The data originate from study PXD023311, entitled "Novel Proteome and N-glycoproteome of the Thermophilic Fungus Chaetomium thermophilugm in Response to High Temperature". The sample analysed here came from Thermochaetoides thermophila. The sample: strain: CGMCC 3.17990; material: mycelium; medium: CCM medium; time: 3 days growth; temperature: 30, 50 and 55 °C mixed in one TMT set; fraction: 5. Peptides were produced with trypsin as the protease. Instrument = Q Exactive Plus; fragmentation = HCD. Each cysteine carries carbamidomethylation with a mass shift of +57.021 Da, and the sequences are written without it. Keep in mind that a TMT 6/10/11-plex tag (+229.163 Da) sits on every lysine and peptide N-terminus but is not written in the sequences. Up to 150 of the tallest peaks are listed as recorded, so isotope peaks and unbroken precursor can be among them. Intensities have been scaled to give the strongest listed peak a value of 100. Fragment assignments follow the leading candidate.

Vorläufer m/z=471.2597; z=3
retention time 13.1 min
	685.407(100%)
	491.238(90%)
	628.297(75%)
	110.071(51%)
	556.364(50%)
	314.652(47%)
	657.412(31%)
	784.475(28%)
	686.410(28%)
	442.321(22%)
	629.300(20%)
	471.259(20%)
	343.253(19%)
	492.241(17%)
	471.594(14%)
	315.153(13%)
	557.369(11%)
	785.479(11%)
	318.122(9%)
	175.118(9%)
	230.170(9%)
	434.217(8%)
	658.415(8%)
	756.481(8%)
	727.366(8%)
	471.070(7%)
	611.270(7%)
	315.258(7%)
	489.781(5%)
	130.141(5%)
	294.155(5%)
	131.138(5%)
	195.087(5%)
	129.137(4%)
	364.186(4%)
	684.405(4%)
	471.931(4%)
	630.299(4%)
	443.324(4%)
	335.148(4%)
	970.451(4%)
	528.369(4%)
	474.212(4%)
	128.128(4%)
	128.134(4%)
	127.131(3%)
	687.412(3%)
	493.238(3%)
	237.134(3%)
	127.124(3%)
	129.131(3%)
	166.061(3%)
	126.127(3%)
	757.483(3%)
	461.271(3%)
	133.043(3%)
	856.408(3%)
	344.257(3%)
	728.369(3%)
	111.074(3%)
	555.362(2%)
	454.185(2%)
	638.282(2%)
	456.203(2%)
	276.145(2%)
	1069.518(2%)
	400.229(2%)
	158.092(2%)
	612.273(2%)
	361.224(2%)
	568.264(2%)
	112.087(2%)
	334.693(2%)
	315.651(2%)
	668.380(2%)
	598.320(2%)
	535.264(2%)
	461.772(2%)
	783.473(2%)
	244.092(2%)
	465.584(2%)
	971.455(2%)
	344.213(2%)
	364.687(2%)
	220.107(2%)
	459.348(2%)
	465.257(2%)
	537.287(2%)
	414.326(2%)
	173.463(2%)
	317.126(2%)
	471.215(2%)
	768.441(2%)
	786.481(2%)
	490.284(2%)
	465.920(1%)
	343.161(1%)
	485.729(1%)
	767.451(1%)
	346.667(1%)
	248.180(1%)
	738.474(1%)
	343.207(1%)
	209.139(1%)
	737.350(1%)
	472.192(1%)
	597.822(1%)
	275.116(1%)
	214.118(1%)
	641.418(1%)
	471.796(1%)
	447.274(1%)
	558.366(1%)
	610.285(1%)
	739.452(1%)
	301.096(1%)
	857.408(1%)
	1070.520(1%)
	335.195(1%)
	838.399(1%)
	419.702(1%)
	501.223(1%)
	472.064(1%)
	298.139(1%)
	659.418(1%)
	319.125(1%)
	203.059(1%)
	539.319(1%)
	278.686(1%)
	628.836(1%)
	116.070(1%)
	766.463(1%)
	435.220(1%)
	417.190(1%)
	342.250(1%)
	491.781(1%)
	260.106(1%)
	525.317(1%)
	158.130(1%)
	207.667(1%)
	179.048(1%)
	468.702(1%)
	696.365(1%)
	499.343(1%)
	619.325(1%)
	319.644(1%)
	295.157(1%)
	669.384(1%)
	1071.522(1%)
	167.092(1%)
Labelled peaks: y1 = 175.118 | y2 = 335.148 | y3 = 434.217 | y4 = 491.238 | y5 = 628.297 | y5 2+ = 314.652 | y6 = 727.366 | y6 2+ = 364.186 | y7 = 856.408 | y8 = 970.451 | y8 2+ = 485.729 | y9 = 1069.518 | y9 2+ = 535.264 | b1 = 343.253 | b2 = 442.321 | b3 = 556.364 | b4 = 685.407 | b5 = 784.475 | b6 2+ = 461.271 | b7 2+ = 489.781 | b8 2+ = 539.319 | b9 2+ = 619.325 | y1-NH3 = 158.092 | y2-NH3 = 318.122 | y3-NH3 = 417.190 | y4-NH3 = 474.212 | y5-NH3 = 611.270 | y7-H2O = 838.399 | y7-H2O 2+ = 419.702 | b4-NH3 = 668.380 | b5-H2O = 766.463 | b5-NH3 = 767.451 | a1 = 315.258 | a2 = 414.326 | a3 = 528.369 | a4 = 657.412 | a5 = 756.481 | precursor-H2O 3+ = 465.257 | precursor-NH3 3+ = 465.584 | precursor 3+ = 471.259 | int. HG-CO = 167.092 | int. HG = 195.087 | int. VH-CO = 209.139 | int. VN = 214.118 | int. VH = 237.134 | int. NE = 244.092 | int. VC = 260.106 | int. VHG = 294.155 | int. GVC = 317.126 | int. VNE = 343.161 | int. HGVC = 454.185 | imm H = 110.071 | imm R-NH3 = 112.087 | imm C(cam) = 133.043 | cleaved tag = 230.170 | reporter = 126.127 | reporter = 127.124 | reporter = 127.131 | reporter = 128.128 | reporter = 128.134 | reporter = 129.131 | reporter = 129.137 | reporter = 130.141 | reporter = 131.138 | imm H 13C = 111.074 | int. VHG 13C = 295.157 | y5 2+ 13C = 315.153 | y2-NH3 13C = 319.125 | b1 13C = 344.257 | y6 2+ 13C = 364.687 | y3 13C = 435.220 | b2 13C = 443.324 | b6 2+ 13C = 461.772 | precursor-NH3 3+ 13C = 465.920 | precursor 3+ 13C = 471.594 | precursor 3+ 13C2 = 471.931 | b7 2+ 13C = 490.284 | y4 13C = 492.241 | b3 13C = 557.369 | y5-NH3 13C = 612.273 | y5 13C = 629.300 | y5 13C2 = 630.299 | a4 13C = 658.415 | a4 13C2 = 659.418 | b4-NH3 13C = 669.384 | b4 13C = 686.410 | b4 13C2 = 687.412 | y6 13C = 728.369 | a5 13C = 757.483 | b5 13C = 785.479 | b5 13C2 = 786.481 | y7 13C = 857.408 | y8 13C = 971.455 | y9 13C = 1070.520 | y9 13C2 = 1071.522
Peptide candidates: {"IVNEVHGVCR": "99%"}
Modified residues: only the fixed ones; Elemental formula: C57[13C]4H103N18[15N]O17S; Monoisotopic mass: 1410.7605 Da; Precursor error: -2.3 ppm; Matched intensity: 91%; Bond coverage: 9 of 9; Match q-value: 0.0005; Measured neutral mass: 1410.757 Da; Residues whose order the peaks leave open: none